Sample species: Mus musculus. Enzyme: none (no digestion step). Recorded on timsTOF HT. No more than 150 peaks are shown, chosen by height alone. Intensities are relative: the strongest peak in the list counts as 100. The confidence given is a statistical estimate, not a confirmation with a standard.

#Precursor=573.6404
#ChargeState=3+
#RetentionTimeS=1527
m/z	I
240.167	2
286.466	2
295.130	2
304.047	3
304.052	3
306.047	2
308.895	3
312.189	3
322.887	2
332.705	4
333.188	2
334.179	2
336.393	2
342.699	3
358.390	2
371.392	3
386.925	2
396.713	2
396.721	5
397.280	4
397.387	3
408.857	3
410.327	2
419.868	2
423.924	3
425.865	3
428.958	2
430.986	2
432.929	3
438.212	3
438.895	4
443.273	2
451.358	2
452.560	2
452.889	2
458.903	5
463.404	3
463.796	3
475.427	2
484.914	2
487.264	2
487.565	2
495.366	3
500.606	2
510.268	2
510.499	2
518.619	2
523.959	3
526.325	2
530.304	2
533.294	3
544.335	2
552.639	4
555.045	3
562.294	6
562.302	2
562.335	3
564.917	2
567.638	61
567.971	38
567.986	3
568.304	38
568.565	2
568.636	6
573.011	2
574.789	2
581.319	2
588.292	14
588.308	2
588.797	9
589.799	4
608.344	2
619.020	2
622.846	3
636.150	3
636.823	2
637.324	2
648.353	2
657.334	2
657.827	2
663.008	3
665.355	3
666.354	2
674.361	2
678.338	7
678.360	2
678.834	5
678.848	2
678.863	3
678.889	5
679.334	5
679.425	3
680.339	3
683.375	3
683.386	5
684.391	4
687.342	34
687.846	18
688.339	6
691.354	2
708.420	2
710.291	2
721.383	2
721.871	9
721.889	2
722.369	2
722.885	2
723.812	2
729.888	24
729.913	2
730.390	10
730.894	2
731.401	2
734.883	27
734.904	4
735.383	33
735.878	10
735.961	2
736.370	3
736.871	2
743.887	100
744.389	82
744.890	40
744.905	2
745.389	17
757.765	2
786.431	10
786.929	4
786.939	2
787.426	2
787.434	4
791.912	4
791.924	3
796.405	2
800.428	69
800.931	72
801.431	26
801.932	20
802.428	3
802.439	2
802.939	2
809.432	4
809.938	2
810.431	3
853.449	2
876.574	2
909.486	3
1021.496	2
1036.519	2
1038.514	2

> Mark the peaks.
y5 544.335
y9 1036.519
b6 683.386
b8 +PE 909.486
b9 +E 1038.514
b10^2+ +H 588.292
b11^2+ +P 636.823
b12^2+ +T 687.342
b13^2+ +L 743.887
b14^2+ +L 800.428
y5-18 526.325
y7-18^2+ 396.721
y13-17^2+ 729.913
b6-18^2+ 333.188
b9-17 1021.496
b12-18^2+ 678.338
b13-18^2+ 734.883
b13-17^2+ 735.383
b14-17^2+ 791.912
precursor-18^3+ 567.638
precursor-18^3+ isotope 567.971
precursor-18^3+ 2nd isotope 568.304
precursor-18^3+ 3rd isotope 568.636
b10^2+ isotope 588.797
b11^2+ isotope 637.324
b12-18^2+ isotope 678.834
b6 isotope 684.391
b12^2+ isotope 687.846
b13-17^2+ isotope 735.878
b13^2+ isotope 744.389
b13^2+ 2nd isotope 744.890
b13^2+ 3rd isotope 745.389
b14^2+ isotope 800.931
b14^2+ 2nd isotope 801.431
b14^2+ 3rd isotope 801.932

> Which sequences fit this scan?
NELRVAPEEHPTLLT
Match probability: 99%

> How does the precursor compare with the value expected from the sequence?
The calculated m/z is 573.6406, so the error is -0.3 ppm.

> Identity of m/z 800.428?
The ion observed at m/z 800.428 is b14^2+. It represents the first 14 residues (NELRVAPEEHPTLL), charge 2+.